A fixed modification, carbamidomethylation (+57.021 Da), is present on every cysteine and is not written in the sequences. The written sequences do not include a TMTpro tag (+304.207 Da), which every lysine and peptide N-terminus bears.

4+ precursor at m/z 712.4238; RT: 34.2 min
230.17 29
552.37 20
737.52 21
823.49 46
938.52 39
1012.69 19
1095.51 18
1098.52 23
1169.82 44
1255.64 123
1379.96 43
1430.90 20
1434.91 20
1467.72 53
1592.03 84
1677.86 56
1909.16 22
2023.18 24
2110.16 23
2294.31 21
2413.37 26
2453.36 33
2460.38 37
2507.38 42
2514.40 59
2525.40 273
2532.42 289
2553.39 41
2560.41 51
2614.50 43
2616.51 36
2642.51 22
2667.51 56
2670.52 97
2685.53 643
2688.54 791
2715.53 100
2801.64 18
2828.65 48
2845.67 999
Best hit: KKPLPDTSEDRDTK
Estimated confidence: 90%
Next best: none found
Elemental formula: C100[13C]28H216N24[15N]8O38
Theoretical neutral mass: 2845.6655 Da
Intensity explained: 13%
Cleavages seen: 7 of 13
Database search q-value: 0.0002
Fragment ions: y2 at 552.37, b1 at 737.52, y4 at 823.49, y5 at 938.52, b2 at 1169.82, y8 at 1255.64, b4 at 1379.96, y10 at 1467.72, b6 at 1592.03, y12 at 1677.86, b9 at 1909.16, y13 at 2110.16

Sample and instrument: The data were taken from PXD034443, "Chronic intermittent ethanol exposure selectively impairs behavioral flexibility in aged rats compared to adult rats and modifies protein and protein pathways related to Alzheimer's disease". The biological source of the sample is Rattus norvegicus. Experimental condition: material: hippocampus; time: aged (70 weeks old at start); tmt mix: ethanol gavage and water gavage rats; fraction: 12. Proteolysis: trypsin. The instrument was Q Exactive HF.